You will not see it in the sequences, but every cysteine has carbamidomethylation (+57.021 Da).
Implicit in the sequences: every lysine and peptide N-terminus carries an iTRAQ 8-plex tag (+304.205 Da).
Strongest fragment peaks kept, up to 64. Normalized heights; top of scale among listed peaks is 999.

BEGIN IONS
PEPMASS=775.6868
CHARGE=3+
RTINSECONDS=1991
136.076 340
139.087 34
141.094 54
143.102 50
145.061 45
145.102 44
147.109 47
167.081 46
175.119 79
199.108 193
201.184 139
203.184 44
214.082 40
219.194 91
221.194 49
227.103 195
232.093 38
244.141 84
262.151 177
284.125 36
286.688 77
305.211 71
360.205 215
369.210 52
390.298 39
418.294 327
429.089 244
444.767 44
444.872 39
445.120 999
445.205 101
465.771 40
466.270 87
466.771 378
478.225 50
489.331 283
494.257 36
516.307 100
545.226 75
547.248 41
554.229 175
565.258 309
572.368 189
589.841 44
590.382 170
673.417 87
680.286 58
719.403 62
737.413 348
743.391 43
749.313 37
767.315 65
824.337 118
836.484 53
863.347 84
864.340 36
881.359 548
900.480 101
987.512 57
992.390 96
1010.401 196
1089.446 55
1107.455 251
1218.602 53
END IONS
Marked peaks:
| m/z | ion |
|---|---|
| 175.119 | y1 |
| 262.151 | y2 |
| 478.225 | y4 |
| 565.258 | y5 |
| 680.286 | y6 |
| 767.315 | y7 |
| 824.337 | y8 |
| 881.359 | y9 |
| 1010.401 | y10 |
| 1107.455 | y11 |
| 554.229 | y11++ |
| 418.294 | b1 |
| 489.331 | b2 |
| 590.382 | b3 |
| 737.413 | b4 |
| 900.480 | b5 |
| 987.512 | b6 |
| 1218.602 | b9 |
| 244.141 | y2-H2O |
| 547.248 | y5-H2O |
| 749.313 | y7-H2O |
| 863.347 | y9-H2O |
| 864.340 | y9-NH3 |
| 992.390 | y10-H2O |
| 1089.446 | y11-H2O |
| 545.226 | y11-H2O++ |
| 572.368 | b3-H2O |
| 673.417 | b4-CH4SO |
| 719.403 | b4-H2O |
| 836.484 | b5-CH4SO |
| 390.298 | a1 |
| 145.061 | int SG |
| 199.108 | int PE-CO |
| 214.082 | int SSG-H2O |
| 227.103 | int PE |
| 232.093 | int SSG |
| 284.125 | int PEG |
| 136.076 | immonium Y |
| 305.211 | whole tag |
Best match: LATM[Oxidation]YSSGSPEGGSDSSESR
Confidence: firm, 99%
PTMs: oxidation on M4
Calculated monoisotopic mass: 2324.0381 Da
Mass error: +0.2 ppm
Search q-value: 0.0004
Protein match: E3 ubiquitin-protein ligase (Hectd1, D3ZLS5)
Residues the ladder does not order: S7-S9, S17-E18

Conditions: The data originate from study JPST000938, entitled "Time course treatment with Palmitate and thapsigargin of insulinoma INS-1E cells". Taxon: Rattus rattus. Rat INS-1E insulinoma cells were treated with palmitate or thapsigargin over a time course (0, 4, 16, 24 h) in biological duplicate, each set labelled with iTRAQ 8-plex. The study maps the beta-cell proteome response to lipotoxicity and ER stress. Peptides were generated by digestion with trypsin. Run on LTQ Orbitrap Velos, fragmented with HCD.